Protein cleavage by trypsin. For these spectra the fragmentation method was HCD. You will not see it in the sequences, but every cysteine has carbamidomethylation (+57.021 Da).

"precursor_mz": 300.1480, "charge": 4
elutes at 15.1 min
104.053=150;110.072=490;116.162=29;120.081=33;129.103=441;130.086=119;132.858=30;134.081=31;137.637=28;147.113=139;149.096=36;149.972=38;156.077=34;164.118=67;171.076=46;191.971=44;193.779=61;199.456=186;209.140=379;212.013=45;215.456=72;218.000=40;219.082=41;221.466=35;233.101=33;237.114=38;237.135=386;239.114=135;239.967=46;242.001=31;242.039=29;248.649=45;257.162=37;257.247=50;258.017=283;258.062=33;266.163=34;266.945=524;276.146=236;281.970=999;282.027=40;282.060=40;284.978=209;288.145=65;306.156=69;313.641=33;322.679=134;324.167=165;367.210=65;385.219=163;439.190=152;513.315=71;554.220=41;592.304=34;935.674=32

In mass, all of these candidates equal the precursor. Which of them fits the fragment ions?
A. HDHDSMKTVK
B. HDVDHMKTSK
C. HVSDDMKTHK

C, namely HVSDDMKTHK. Number of matched b and y ions: 1 for A, 1 for B and 10 for C.

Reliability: very strong, 99%
Interpreted peaks:
ion	m/z
y1+ +K	147.113
y3+ +TH	385.219
y4+ +K	513.315
y4++	257.162
y5++ +M	322.679
y5+++	215.456
b2+ +HV	237.135
b3+ +S	324.167
b4+ +D	439.190
b5+ +D	554.220
y1-H2O+	129.103
y1-NH3+	130.086
y2-H2O+	266.163
y3-H2O+	367.210
y4-NH3++	248.649
b3-H2O+	306.156
a2+	209.140
immonium M	104.053
immonium H	110.072